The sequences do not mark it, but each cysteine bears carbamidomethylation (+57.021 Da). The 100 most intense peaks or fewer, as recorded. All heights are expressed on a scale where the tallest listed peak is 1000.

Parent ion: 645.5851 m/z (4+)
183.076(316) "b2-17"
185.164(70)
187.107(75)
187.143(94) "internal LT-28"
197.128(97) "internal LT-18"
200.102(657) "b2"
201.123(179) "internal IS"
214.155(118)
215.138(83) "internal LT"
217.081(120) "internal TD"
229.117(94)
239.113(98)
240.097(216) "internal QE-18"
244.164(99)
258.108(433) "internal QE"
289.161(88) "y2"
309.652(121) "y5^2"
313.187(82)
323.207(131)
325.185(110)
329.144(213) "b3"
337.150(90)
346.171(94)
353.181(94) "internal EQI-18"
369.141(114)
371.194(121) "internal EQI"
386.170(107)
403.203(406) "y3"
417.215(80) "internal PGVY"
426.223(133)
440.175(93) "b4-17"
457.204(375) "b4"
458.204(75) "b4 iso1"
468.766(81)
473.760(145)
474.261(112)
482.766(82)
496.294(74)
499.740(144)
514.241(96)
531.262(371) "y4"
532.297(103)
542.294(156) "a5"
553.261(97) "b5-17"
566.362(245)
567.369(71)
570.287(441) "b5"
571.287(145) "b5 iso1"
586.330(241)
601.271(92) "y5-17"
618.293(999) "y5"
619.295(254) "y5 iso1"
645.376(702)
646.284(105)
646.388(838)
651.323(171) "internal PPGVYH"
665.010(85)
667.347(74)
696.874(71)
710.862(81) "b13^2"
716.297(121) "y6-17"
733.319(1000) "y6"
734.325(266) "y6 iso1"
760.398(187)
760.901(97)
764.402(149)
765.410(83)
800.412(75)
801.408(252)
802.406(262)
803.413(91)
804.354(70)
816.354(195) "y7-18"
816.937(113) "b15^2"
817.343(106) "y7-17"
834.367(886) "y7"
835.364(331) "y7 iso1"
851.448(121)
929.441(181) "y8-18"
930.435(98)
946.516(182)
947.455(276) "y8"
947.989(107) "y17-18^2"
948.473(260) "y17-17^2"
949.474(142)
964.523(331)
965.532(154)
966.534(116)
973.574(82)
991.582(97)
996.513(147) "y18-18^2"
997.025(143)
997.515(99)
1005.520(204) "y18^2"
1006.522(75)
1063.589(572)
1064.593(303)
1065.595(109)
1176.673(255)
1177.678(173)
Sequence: AQEQIPPGVYHISLVLTDSQNNR
Probability correct: 99%
Chemical formula: C112H179N33O37; Theoretical neutral mass: 2578.3140 Da; Error: -1.0 ppm; Taxon: Homo sapiens

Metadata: The sample comes from Homo sapiens. Recorded for this sample: material: serum antibodies; extract: desmoglein affinity-purified (bound) fraction; method: LC-MS/MS, Q Exactive Plus. Proteolysis was carried out with trypsin. Fragmentation by HCD.